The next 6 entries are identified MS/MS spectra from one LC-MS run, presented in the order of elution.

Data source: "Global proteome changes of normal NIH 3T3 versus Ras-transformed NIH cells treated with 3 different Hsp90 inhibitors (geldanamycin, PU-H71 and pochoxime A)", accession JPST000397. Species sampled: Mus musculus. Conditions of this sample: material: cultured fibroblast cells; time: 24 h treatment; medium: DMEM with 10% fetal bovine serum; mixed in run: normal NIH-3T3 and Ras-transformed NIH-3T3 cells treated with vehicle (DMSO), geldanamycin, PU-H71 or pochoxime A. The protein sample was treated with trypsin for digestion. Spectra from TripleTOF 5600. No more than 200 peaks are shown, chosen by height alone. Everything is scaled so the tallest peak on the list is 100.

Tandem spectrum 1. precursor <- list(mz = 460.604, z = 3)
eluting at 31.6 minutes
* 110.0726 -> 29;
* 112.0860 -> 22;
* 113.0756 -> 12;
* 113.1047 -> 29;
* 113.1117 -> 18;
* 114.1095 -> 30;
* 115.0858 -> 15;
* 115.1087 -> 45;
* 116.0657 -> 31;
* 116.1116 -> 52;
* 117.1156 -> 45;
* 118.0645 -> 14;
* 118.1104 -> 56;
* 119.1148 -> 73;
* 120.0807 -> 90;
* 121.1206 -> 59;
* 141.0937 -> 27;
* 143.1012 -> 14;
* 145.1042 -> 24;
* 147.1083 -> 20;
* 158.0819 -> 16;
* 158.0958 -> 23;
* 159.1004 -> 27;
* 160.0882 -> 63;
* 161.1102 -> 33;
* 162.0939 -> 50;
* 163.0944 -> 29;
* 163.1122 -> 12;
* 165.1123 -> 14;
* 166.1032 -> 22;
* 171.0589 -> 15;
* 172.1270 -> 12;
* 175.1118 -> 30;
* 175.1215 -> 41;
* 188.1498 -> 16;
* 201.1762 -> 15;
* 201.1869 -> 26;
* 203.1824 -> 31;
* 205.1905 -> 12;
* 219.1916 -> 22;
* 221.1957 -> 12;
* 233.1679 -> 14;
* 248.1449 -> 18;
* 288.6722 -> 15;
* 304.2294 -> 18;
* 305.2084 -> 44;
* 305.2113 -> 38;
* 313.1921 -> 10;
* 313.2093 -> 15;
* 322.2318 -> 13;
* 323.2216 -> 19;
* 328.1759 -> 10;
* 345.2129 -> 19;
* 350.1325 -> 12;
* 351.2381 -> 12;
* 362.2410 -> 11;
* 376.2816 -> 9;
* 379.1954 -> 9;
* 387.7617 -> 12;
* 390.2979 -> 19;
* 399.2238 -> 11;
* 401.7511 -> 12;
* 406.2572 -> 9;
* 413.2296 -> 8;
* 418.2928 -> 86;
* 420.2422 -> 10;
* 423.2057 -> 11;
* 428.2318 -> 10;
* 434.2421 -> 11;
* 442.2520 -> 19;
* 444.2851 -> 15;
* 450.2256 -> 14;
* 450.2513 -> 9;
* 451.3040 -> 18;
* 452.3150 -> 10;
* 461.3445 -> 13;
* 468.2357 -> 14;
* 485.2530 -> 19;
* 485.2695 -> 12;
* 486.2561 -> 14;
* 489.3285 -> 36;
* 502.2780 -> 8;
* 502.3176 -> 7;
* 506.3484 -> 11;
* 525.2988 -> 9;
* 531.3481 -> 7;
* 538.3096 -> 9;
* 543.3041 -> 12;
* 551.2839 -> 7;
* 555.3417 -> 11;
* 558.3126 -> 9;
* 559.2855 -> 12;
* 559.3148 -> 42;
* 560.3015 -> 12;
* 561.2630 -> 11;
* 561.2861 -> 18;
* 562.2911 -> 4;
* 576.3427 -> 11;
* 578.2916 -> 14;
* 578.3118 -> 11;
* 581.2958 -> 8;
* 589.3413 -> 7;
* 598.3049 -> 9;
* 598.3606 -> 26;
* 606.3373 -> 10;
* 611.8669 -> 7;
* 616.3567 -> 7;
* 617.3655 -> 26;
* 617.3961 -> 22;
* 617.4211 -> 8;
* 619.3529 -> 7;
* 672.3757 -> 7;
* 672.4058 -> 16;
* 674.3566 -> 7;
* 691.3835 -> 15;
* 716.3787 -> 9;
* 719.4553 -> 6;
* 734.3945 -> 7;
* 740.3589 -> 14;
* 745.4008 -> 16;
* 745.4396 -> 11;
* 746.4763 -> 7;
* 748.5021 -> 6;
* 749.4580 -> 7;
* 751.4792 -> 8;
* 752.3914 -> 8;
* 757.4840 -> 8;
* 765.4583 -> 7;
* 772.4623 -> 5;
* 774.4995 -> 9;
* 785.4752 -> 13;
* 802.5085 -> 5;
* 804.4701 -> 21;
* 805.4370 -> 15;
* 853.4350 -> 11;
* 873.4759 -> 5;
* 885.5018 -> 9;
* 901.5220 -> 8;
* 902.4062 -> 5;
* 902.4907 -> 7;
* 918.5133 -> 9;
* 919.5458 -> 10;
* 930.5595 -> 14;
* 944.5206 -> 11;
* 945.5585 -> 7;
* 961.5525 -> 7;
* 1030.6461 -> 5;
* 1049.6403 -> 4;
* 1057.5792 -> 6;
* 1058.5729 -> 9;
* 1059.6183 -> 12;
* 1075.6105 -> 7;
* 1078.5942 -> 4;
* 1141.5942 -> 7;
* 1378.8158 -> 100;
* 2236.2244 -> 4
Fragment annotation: immonium R-NH3 at 112.0860; tag reporter at 113.1047; tag reporter at 113.1117; tag reporter at 114.1095; tag reporter at 115.1087; tag reporter at 116.1116; tag reporter at 117.1156; tag reporter at 118.1104; tag reporter at 119.1148; tag reporter at 121.1206; y1 at 175.1215; b2^2 at 288.6722; intact tag at 305.2113; b3^2 at 345.2129; b4^2 at 401.7511; y3 at 450.2513; b2-NH3 at 559.3148; y4-NH3 at 561.2861; y4-NH3 M+1 at 562.2911; b2 at 576.3427; y4 at 578.3118; b3-NH3 at 672.4058; y5-NH3 at 674.3566; y5 at 691.3835; b4-NH3 at 785.4752; b4 at 802.5085; y6 at 804.4701; b5 at 930.5595
Proposed peptide: [iTRAQ8plex]-RDLLQQFR
Probability: 0.90
Chemical formula: C54[13C]7H102N19[15N]O16 | Calculated monoisotopic mass: 1378.7988 Da | Source protein: Plectin (Plec, Q9QXS1)

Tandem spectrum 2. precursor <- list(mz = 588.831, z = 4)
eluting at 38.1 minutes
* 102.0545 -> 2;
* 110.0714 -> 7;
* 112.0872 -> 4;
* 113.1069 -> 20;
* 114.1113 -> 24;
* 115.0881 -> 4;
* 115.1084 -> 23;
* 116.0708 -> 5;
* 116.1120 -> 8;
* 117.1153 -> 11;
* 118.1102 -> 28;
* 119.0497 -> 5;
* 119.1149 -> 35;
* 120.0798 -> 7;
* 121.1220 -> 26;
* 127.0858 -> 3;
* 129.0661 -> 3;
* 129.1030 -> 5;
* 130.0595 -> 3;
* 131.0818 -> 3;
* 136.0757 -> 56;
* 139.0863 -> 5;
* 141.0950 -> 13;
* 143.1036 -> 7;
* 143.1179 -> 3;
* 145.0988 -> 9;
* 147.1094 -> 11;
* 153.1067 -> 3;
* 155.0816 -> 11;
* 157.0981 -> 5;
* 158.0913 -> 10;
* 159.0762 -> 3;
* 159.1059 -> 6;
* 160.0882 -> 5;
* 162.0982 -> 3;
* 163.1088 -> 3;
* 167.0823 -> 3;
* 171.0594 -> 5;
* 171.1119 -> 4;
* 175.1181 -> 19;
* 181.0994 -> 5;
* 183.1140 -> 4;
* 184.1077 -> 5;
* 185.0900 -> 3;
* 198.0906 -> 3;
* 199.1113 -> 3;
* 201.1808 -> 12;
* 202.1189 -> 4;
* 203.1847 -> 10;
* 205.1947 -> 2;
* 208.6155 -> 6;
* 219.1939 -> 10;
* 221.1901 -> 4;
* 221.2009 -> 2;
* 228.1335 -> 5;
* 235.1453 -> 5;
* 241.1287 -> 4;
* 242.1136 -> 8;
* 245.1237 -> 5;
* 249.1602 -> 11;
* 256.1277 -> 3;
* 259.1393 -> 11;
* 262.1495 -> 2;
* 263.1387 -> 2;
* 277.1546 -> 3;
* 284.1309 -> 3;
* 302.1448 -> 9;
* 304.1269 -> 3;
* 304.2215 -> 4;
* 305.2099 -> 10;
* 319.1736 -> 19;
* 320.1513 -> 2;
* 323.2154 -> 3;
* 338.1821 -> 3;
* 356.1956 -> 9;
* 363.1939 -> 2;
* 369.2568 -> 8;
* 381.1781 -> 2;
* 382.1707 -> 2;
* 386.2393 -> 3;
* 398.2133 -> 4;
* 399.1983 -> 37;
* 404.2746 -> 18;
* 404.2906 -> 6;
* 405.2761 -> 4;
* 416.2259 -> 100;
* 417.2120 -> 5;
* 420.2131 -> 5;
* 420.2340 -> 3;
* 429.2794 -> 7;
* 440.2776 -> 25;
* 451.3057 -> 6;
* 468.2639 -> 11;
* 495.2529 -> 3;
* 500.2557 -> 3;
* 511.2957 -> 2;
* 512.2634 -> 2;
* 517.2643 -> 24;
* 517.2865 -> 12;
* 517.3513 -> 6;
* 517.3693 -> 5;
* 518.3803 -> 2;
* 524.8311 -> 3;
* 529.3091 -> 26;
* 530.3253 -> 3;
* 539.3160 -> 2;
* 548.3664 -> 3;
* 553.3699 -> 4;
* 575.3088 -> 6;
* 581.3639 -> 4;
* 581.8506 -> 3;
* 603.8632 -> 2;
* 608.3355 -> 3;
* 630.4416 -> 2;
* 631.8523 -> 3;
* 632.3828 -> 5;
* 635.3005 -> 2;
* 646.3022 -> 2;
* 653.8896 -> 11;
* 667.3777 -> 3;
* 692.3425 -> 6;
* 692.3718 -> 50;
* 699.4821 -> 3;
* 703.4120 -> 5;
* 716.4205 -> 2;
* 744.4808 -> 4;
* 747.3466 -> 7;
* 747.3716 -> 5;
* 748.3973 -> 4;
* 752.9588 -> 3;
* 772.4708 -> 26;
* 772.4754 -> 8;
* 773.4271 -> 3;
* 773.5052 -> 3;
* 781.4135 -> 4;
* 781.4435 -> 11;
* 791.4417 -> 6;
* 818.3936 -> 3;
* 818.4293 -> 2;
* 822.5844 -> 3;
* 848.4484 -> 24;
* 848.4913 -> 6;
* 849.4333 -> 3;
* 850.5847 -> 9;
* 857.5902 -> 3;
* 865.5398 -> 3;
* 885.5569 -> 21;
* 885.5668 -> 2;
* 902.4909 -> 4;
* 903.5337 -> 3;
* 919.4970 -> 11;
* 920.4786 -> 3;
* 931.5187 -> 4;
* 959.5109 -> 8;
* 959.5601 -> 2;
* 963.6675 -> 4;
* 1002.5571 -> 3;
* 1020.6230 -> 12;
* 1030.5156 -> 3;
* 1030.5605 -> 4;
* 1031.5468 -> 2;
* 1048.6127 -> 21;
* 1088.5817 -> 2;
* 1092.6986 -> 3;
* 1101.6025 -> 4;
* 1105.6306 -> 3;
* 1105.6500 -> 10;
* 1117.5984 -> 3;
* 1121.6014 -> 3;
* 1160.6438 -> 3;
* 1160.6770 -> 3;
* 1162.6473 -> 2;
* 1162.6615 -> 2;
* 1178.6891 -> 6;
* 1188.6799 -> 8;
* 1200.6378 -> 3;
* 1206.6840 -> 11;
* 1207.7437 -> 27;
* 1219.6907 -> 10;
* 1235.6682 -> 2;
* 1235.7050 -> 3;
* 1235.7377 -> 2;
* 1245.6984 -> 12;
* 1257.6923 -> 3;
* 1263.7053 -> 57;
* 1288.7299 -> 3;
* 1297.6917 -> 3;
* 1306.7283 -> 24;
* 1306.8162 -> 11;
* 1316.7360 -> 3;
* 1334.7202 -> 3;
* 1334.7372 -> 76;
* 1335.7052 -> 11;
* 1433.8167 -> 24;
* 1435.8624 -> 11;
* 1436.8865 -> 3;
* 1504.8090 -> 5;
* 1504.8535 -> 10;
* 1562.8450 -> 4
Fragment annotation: immonium E at 102.0545; immonium R-NH3 at 112.0872; tag reporter at 113.1069; tag reporter at 114.1113; tag reporter at 115.1084; tag reporter at 116.1120; tag reporter at 117.1153; tag reporter at 118.1102; tag reporter at 119.1149; tag reporter at 121.1220; y1-NH3 at 158.0913; y3^2 at 160.0882; y1 at 175.1181; y2-NH3 at 245.1237; y5^2 at 259.1393; y2 at 262.1495; y3-NH3 at 302.1448; intact tag at 305.2099; y3 at 319.1736; b1^2 at 369.2568; y4 at 420.2131; y5 at 517.2643; y6 at 646.3022; y7 at 747.3716; y8 at 818.3936; a2 at 822.5844; b2 at 850.5847; b3 at 963.6675; b4 at 1092.6986; b5 at 1207.7437; b6 at 1306.8162; b7 at 1435.8624
Proposed peptide: [iTRAQ8plex]-K[iTRAQ8plex]LLEDVEVATEPTGSR
Probability: 0.90
Chemical formula: C88[13C]14H174N26[15N]2O34 | Calculated monoisotopic mass: 2351.3158 Da | Source protein: Immunoglobulin-binding protein 1 (Igbp1, Q61249)

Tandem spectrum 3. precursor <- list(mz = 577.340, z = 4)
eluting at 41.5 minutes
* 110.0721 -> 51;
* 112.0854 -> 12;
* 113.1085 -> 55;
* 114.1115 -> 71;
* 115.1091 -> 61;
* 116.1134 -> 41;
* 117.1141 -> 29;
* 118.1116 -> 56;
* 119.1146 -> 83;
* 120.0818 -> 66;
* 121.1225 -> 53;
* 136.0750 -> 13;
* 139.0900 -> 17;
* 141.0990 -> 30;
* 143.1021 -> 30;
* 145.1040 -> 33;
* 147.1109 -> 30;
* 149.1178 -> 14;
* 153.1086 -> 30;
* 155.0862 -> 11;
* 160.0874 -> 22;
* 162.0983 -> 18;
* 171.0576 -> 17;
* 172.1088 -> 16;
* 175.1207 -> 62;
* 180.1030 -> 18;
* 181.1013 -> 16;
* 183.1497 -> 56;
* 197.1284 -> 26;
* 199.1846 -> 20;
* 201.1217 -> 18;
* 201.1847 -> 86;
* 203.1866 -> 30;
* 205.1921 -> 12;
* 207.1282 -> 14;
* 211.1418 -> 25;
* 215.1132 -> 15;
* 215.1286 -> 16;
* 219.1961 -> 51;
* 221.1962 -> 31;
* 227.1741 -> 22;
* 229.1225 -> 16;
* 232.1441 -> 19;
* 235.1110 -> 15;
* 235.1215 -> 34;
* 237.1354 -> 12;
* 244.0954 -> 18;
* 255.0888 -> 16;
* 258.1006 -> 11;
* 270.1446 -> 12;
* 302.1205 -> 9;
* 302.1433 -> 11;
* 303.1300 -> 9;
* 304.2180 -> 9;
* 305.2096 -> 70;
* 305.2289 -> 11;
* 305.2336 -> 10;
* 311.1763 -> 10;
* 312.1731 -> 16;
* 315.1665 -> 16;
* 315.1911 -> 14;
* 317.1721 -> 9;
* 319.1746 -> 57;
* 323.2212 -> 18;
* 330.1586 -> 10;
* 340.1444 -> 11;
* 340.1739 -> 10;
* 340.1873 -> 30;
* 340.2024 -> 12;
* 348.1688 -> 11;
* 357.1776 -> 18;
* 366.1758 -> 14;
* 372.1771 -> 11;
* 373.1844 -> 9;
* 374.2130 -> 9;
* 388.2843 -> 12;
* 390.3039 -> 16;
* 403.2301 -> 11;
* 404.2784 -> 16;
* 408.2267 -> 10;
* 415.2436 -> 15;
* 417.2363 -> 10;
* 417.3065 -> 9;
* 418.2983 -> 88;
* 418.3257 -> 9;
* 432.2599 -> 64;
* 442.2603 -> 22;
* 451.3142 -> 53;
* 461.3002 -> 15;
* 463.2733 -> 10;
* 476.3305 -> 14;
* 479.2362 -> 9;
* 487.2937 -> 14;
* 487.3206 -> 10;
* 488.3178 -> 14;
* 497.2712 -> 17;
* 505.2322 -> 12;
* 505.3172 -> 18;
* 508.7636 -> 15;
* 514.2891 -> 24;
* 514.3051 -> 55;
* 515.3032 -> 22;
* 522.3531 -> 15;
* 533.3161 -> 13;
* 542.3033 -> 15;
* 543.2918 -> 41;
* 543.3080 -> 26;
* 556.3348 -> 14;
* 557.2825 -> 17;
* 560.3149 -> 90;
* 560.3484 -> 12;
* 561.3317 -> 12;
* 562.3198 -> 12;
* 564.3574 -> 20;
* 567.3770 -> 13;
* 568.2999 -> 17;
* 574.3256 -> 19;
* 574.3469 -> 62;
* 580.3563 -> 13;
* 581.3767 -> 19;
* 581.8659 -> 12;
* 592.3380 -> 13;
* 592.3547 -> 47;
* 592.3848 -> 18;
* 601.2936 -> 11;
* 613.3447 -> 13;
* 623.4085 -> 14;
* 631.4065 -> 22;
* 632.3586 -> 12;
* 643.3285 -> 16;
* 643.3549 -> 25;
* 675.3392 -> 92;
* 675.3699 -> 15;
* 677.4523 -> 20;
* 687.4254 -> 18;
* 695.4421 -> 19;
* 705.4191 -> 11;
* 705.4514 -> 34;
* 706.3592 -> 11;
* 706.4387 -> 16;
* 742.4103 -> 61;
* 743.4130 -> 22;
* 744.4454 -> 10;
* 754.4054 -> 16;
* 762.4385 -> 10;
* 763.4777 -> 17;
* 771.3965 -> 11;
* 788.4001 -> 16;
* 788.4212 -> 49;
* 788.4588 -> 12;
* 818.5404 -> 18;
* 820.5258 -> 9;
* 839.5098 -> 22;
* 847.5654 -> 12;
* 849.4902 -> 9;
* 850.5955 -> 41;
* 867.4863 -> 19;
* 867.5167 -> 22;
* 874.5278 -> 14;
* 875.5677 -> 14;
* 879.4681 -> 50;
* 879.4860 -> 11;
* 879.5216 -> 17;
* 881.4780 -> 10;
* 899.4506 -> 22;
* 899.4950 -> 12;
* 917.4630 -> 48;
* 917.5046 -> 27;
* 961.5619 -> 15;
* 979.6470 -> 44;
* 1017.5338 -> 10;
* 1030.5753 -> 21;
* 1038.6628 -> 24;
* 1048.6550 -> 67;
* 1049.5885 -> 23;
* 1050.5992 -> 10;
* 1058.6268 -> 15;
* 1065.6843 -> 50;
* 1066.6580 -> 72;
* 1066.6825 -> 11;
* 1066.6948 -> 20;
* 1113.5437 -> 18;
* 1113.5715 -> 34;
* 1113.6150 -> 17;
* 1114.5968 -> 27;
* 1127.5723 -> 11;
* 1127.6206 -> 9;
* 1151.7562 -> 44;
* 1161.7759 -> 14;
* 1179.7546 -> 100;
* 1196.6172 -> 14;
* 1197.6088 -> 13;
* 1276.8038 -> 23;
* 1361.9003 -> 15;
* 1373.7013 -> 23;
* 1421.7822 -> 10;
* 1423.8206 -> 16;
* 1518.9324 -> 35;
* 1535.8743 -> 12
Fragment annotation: immonium R-NH3 at 112.0854; tag reporter at 113.1085; tag reporter at 114.1115; tag reporter at 115.1091; tag reporter at 116.1134; tag reporter at 117.1141; tag reporter at 118.1116; tag reporter at 119.1146; tag reporter at 121.1225; y3^2 at 160.0874; y1 at 175.1207; y2-NH3 at 215.1132; y2 at 232.1441; y3-NH3 at 302.1433; intact tag at 305.2096; y3 at 319.1746; PIE internal at 340.1873; LDQ internal at 357.1776; a1 at 390.3039; b1 at 418.2983; y4 at 432.2599; y5-H2O at 542.3033; y5-NH3 at 543.2918; y5 at 560.3149; PIELD internal at 568.2999; b5-H2O^2 at 581.3767; b5-NH3^2 at 581.8659; y6 at 675.3392; b7^2 at 695.4421; y7-NH3 at 771.3965; y7 at 788.4212; b2 at 850.5955; y8-H2O at 899.4506; y8 at 917.4630; b3 at 979.6470; b4-H2O at 1048.6550; b4 at 1066.6580; y10 at 1127.6206; a5 at 1151.7562; b5 at 1179.7546; b6 at 1276.8038; b8 at 1518.9324
Proposed peptide: [iTRAQ8plex]-IK[iTRAQ8plex]ESLPIELDQLSGR
Probability: 0.99
Chemical formula: C88[13C]14H176N26[15N]2O31 | Calculated monoisotopic mass: 2305.3467 Da | Source protein: Oxidation resistance protein 1 (Oxr1, Q4KMM3)

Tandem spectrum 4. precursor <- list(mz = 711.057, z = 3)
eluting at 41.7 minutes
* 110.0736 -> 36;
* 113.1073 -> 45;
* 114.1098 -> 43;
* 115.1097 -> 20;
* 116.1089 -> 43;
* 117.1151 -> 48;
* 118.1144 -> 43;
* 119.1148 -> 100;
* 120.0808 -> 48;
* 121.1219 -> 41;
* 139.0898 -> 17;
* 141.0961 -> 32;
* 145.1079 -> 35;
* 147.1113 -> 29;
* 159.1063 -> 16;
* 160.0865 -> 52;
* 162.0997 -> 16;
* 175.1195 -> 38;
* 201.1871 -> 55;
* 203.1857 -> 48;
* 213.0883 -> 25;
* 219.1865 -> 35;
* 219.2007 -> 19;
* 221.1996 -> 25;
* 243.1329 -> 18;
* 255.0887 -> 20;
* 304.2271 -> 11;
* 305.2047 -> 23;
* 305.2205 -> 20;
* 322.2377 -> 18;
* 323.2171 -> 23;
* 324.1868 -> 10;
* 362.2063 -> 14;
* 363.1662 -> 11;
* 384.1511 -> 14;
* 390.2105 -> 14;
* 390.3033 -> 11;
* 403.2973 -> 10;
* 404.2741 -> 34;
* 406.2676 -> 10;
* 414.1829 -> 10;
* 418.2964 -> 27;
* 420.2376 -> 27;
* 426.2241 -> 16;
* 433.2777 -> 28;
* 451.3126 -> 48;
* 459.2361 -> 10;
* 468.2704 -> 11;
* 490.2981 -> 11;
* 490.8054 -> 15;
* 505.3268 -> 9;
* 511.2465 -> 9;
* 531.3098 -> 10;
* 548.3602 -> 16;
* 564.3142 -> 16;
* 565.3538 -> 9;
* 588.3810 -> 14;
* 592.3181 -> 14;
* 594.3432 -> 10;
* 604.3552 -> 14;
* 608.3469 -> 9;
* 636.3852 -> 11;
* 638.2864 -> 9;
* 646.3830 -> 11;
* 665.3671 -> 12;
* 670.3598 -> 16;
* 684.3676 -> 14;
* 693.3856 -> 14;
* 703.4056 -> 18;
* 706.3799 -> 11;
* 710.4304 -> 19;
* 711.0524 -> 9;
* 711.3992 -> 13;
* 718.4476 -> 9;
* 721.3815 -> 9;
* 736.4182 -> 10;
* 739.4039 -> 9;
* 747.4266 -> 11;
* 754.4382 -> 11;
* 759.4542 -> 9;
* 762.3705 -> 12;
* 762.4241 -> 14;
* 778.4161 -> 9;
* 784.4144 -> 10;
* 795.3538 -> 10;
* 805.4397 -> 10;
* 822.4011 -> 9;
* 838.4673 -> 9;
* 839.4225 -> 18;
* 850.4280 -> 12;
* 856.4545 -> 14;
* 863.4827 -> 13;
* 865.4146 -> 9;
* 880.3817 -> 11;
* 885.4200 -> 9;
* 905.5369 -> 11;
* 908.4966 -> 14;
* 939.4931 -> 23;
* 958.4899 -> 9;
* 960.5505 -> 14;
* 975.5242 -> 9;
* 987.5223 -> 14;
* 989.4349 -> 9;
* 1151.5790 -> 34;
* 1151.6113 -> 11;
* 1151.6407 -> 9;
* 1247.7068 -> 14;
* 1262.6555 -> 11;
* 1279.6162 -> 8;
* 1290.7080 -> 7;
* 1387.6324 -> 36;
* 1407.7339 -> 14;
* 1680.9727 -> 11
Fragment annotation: tag reporter at 113.1073; tag reporter at 114.1098; tag reporter at 115.1097; tag reporter at 116.1089; tag reporter at 117.1151; tag reporter at 118.1144; tag reporter at 119.1148; tag reporter at 121.1219; y1 at 175.1195; b1 at 420.2376; b3^2 at 490.8054; y4 at 564.3142; b6^2 at 646.3830; y6-H2O at 822.4011; y11^2 at 856.4545; y7 at 939.4931; y9 at 1151.5790; y10 at 1279.6162
Proposed peptide: [iTRAQ8plex]-DK[iTRAQ8plex]QPDVFEFLER
Probability: 0.90
Chemical formula: C83[13C]14H151N23[15N]2O28 | Calculated monoisotopic mass: 2130.1571 Da | Source protein: CCAAT/enhancer-binding protein zeta (Cebpz, P53569)

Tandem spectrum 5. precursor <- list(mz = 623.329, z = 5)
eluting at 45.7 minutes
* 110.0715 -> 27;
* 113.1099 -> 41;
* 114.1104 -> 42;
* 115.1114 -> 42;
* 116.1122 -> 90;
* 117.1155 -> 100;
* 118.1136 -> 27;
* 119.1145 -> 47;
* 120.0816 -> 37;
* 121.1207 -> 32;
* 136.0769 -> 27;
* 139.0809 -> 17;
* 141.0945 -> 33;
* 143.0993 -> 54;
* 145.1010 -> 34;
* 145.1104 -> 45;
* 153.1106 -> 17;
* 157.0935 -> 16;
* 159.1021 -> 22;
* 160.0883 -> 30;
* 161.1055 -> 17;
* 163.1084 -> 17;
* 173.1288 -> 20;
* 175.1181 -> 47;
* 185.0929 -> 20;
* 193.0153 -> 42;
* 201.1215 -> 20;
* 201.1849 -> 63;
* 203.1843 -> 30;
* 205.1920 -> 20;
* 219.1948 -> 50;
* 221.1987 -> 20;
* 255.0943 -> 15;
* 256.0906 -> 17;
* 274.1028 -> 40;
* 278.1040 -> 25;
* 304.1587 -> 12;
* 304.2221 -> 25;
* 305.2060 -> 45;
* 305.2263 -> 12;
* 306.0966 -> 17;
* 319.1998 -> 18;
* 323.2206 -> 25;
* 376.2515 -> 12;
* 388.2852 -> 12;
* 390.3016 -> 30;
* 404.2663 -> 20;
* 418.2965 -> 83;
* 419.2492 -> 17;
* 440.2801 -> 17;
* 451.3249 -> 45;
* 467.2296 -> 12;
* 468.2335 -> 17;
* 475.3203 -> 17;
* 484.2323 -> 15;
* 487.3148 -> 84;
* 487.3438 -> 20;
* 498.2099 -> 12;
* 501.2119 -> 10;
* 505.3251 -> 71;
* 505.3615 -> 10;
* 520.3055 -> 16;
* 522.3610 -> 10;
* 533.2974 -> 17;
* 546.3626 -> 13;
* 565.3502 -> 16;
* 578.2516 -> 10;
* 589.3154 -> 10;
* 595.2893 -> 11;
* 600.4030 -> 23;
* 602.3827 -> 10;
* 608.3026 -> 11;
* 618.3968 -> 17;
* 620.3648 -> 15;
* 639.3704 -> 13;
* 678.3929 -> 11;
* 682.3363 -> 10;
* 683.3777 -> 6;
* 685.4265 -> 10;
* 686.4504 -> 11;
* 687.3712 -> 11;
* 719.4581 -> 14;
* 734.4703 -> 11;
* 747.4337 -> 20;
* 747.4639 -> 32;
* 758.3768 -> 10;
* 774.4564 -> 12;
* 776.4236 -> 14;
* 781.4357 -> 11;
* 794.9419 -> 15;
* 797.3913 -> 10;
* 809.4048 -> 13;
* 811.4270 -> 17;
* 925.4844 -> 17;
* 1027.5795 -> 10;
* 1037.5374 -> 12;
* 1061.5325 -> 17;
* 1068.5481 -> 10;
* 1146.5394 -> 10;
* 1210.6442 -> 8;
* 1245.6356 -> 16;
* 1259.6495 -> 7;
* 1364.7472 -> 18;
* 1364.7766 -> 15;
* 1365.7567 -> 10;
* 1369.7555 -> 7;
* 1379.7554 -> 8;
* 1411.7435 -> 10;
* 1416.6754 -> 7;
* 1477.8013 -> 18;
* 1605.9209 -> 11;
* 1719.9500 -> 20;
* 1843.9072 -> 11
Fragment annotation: immonium H at 110.0715; tag reporter at 113.1099; tag reporter at 114.1104; tag reporter at 115.1114; tag reporter at 116.1122; tag reporter at 117.1155; tag reporter at 118.1136; tag reporter at 119.1145; tag reporter at 121.1207; immonium Y at 136.0769; y1 at 175.1181; y2 at 304.1587; a1 at 390.3016; b1 at 418.2965; y3 at 467.2296; b2-H2O at 487.3148; b2 at 505.3251; y4-NH3 at 578.2516; y4 at 595.2893; b3-H2O at 600.4030; y7^2 at 639.3704; a4 at 719.4581; b4 at 747.4639; y10-NH3^2 at 794.9419; y12^2 at 925.4844; y5 at 1027.5795; y8 at 1364.7472; y8 M+1 at 1365.7567; y10 at 1605.9209
Proposed peptide: [iTRAQ8plex]-ISIEMNGTLEDQLSHLK[iTRAQ8plex]QYER
Probability: 0.90
Chemical formula: C121[13C]14H222N36[15N]2O43S | Calculated monoisotopic mass: 3111.6484 Da | Source protein: Alpha-actinin-4 (Actn4, P57780)

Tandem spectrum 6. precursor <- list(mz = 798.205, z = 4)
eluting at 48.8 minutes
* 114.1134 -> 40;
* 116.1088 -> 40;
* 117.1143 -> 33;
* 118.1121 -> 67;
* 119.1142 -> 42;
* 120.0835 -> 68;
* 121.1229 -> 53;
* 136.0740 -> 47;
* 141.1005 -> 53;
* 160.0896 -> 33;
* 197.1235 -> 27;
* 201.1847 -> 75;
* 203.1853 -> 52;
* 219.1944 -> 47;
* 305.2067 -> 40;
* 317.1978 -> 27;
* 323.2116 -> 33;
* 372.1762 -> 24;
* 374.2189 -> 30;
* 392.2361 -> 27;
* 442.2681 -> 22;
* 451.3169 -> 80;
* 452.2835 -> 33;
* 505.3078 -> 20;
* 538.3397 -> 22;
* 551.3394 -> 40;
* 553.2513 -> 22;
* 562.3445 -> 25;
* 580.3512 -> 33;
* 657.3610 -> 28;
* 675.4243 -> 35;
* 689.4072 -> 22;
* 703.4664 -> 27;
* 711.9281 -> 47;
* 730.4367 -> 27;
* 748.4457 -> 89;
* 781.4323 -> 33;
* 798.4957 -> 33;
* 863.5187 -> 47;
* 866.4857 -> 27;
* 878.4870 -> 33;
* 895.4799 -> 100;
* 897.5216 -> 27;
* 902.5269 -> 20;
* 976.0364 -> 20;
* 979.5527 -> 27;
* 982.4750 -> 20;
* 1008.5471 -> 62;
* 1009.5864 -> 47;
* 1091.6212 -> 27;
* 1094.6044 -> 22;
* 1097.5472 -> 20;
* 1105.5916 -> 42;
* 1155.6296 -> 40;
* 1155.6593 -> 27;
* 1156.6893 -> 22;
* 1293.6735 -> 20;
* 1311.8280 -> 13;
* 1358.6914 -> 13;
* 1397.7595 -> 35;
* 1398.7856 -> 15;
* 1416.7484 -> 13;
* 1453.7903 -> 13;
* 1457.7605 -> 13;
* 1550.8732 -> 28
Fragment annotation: tag reporter at 114.1134; tag reporter at 116.1088; tag reporter at 117.1143; tag reporter at 118.1121; tag reporter at 119.1142; tag reporter at 121.1229; y3-H2O^2 at 317.1978; LEE internal at 372.1762; y1 at 451.3169; b1 at 452.2835; b2 at 551.3394; y2-H2O at 562.3445; y2 at 580.3512; y7^2 at 711.9281; y4-H2O at 730.4367; y4 at 748.4457; b4 at 781.4323; b5 at 895.4799; b6 at 1008.5471; y12-NH3^2 at 1009.5864; y13^2 at 1091.6212; b7 at 1155.6296; b9 at 1397.7595
Proposed peptide: [iTRAQ8plex]-FVETNLFLEEIQIK[iTRAQ8plex]EPAEK[iTRAQ8plex]
Probability: 0.99
Chemical formula: C126[13C]21H237N32[15N]3O42 | Calculated monoisotopic mass: 3188.8101 Da | Source protein: N-terminal kinase-like protein (Scyl1, Q9EQC5)